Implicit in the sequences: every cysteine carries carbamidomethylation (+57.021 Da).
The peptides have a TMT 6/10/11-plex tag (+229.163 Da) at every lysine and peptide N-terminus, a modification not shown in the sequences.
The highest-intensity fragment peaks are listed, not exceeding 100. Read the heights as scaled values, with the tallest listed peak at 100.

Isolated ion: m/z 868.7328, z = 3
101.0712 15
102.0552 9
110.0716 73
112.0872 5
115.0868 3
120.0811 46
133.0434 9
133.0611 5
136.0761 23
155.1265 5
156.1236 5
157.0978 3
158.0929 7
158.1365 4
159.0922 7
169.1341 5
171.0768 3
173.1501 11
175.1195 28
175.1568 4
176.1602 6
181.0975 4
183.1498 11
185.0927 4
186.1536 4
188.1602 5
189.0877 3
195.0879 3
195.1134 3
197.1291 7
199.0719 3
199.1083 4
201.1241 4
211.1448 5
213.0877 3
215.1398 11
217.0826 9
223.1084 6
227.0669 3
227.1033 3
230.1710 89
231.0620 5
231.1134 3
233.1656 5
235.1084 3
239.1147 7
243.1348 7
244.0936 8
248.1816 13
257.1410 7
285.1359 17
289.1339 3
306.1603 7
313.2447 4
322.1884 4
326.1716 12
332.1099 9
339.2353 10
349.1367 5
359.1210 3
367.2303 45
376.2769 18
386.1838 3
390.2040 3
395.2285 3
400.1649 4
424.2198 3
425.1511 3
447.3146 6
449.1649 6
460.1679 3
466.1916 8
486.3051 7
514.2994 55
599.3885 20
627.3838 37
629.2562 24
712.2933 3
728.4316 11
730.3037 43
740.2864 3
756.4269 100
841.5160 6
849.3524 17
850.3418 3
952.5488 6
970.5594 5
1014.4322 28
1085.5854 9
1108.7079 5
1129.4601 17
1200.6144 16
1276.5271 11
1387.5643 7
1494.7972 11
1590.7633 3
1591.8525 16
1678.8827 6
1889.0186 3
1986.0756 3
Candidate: HFIEITDDQFDFHTYCMR
Probability: 99%
Modified residues: only the fixed ones
Formula: C114[13C]4H167N28[15N]O34S2
Monoisotopic mass: 2603.1776 Da
Mass error: -0.4 ppm
Matched intensity: 78%
Backbone bonds with an ion: 15 of 17
Protein: N-alpha-acetyltransferase 15, NatA auxiliary subunit (NAA15, Q9BXJ9)
Order not fixed by the main ion series: I5-T6, F12-H13
Interpreted peaks:
101.07  immonium Q
102.06  immonium E
110.07  immonium H
112.09  immonium R-NH3
120.08  immonium F
133.04  immonium C(cam)
136.08  immonium Y
158.09  y1-NH3
175.12  y1
189.09  int. TD-CO
197.13  int. IT-H2O
199.07  int. TD-H2O
215.14  int. IT
217.08  int. TD
230.17  whole tag
231.06  int. DD
239.11  int. HT
243.13  int. IE
244.09  int. DQ
257.14  int. FH-CO
285.14  int. FH
289.13  y2-NH3
306.16  y2
332.11  int. TDD
339.24  a1
359.12  int. DDQ
367.23  b1
386.18  int. FHT
390.20  int. FIE
400.16  int. DFH
425.15  int. TYC
449.16  y3-NH3
460.17  int. TDDQ
466.19  y3
486.31  a2
514.30  b2
599.39  a3
627.38  b3
629.26  y4
712.29  y5-H2O
728.43  a4
730.30  y5
756.43  b4
849.35  y6-H2O
850.34  y6-NH3
952.55  b6-H2O
970.56  b6
1014.43  y7
1085.59  b7
1129.46  y8
1200.61  b8
1276.53  y9
1387.56  y10-NH3
1590.76  b11

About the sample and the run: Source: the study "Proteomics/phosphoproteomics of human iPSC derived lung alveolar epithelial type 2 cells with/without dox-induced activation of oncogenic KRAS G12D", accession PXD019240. Source organism: Homo sapiens. Sample details: strain: iPSC line with NKX2-1 GFP and SFTPC tdTomato reporters; material: iPSC-derived alveolar epithelial type 2 cells; genotype: doxycycline-inducible KRAS G12D in AAVS1; extract: whole proteome; tmt mix: doxycycline vs vehicle. The peptides result from digestion with trypsin. Acquisition instrument: Q Exactive HF-X. Note that fragments of known charge are reported as if singly charged.